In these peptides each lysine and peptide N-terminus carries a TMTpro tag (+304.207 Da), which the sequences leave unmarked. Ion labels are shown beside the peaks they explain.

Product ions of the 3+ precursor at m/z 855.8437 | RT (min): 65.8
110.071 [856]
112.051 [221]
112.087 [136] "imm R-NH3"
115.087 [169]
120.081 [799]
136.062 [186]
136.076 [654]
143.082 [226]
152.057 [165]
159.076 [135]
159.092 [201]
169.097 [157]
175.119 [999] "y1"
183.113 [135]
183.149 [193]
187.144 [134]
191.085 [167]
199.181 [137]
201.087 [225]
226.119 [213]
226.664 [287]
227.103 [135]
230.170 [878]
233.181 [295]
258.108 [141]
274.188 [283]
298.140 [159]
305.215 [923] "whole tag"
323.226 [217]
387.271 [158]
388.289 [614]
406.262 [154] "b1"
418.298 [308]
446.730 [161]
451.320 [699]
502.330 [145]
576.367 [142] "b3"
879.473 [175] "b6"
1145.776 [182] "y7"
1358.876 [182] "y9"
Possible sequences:
1. TGLSSEQTVNVLAQILKR, probability 0.90
Modified residues: only the fixed ones | Mass error: -2.1 ppm | Observed mass: 2564.509 Da

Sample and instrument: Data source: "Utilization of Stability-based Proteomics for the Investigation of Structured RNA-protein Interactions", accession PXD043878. Source species: Homo sapiens. Sample details: strain: LNCaP; material: nuclear lysate. The protease used was trypsin. Run on Orbitrap Exploris 480, fragmented with HCD.